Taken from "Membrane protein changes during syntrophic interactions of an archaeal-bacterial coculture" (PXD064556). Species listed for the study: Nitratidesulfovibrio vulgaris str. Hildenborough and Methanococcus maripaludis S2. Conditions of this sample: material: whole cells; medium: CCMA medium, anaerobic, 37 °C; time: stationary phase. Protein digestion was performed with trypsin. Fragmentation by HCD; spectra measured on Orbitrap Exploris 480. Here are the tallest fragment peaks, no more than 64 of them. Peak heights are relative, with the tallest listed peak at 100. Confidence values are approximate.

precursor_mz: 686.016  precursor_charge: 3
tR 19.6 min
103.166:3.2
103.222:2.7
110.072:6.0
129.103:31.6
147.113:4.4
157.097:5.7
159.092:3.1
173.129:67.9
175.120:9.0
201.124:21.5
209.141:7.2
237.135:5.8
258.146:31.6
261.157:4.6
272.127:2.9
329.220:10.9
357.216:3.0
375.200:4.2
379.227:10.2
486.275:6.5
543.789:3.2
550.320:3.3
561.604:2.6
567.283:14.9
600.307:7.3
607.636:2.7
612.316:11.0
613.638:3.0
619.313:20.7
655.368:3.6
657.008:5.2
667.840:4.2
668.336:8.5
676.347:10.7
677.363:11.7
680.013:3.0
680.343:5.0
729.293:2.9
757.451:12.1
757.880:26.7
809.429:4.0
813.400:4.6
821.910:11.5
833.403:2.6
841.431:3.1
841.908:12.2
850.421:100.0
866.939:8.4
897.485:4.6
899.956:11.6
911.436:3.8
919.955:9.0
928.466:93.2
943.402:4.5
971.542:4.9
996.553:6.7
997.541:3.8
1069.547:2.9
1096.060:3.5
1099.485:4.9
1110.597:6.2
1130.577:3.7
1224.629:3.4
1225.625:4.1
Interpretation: SLGVGQYQHDVDQNALRR
Probability: 0.99
Modified residues: none | Matched intensity: 78% | Cleavages seen: 12 of 17 | Source protein: S1 RNA binding domain protein (DVU_2246, Q729V2) | Residues: 461-478 | Observed mass: 2055.026 Da | Residues the ladder does not order: V11-D12, Q13-R17
Matched peaks:
103.166:3.2 = ?
103.222:2.7 = ?
110.072:6.0 = imm(H)
129.103:31.6 = internal GV-CO
147.113:4.4 = ?
157.097:5.7 = internal GV
159.092:3.1 = ?
173.129:67.9 = a2
175.120:9.0 = y1
201.124:21.5 = b2
209.141:7.2 = ?
237.135:5.8 = ?
258.146:31.6 = b3
261.157:4.6 = ?
272.127:2.9 = ?
329.220:10.9 = a4
357.216:3.0 = b4
375.200:4.2 = ?
379.227:10.2 = y6++
486.275:6.5 = y8++
543.789:3.2 = y9++
550.320:3.3 = ?
561.604:2.6 = ?
567.283:14.9 = ?
600.307:7.3 = y15+++
607.636:2.7 = ?
612.316:11.0 = y10++
613.638:3.0 = ?
619.313:20.7 = y16+++
655.368:3.6 = ?
657.008:5.2 = y17+++
667.840:4.2 = y11-NH3++
668.336:8.5 = ?
676.347:10.7 = y11++
677.363:11.7 = ?
680.013:3.0 = precursor-H2O+++
680.343:5.0 = precursor-NH3+++
729.293:2.9 = ?
757.451:12.1 = y6
757.880:26.7 = y12++
809.429:4.0 = ?
813.400:4.6 = y13-NH3++
821.910:11.5 = y13++
833.403:2.6 = ?
841.431:3.1 = ?
841.908:12.2 = y14-NH3++
850.421:100.0 = y14++
866.939:8.4 = ?
897.485:4.6 = ?
899.956:11.6 = y15++
911.436:3.8 = ?
919.955:9.0 = y16-NH3++
928.466:93.2 = y16++
943.402:4.5 = ?
971.542:4.9 = y8
996.553:6.7 = ?
997.541:3.8 = ?
1069.547:2.9 = y9-NH3
1096.060:3.5 = ?
1099.485:4.9 = ?
1110.597:6.2 = ?
1130.577:3.7 = ?
1224.629:3.4 = ?
1225.625:4.1 = ?